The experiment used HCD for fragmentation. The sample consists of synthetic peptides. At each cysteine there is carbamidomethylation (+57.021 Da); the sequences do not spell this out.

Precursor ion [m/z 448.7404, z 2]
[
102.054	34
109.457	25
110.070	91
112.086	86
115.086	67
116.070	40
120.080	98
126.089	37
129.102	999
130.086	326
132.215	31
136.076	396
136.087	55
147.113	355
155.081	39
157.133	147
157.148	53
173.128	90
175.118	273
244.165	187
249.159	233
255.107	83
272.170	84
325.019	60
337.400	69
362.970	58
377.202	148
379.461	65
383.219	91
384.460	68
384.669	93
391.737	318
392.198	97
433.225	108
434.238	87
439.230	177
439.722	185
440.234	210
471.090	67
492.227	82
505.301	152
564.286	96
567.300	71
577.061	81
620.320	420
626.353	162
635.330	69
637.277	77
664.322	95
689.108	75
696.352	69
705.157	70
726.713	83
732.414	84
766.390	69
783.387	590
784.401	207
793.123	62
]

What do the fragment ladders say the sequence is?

The precursor sits at m/z 448.7404 with charge 2+, so the neutral mass is 895.466 Da.

y ladder, starting at 19.018 for water plus a proton, read from the C-terminus:
y1 147.113: +128.095 = K
y3 377.202: +230.089 = tentatively E + T, or M + V, order unknown
y4 505.301: +128.099 = K
y5 620.320: +115.019 = D
y6 783.387: +163.067 = Y
MH+ exceeds the last y ion by 113.09, corresponding to L/I

That gives LYDK{230.089}K; these steps do not settle the rest. Read L as L or I.

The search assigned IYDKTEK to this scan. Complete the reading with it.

TE weighs 230.090, for the gap of 230.089.
Peptide mass: 895.465 Da (calculated).

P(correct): 99%
Matched peaks: 129.102 is y1-H2O, 783.387 is y6, 620.320 is y5, 136.076 is imm. Y, 147.113 is y1, 130.086 is y1-NH3, 249.159 is a2, 505.301 is y4, 377.202 is y3, 392.198 is y6++, 102.054 is imm. E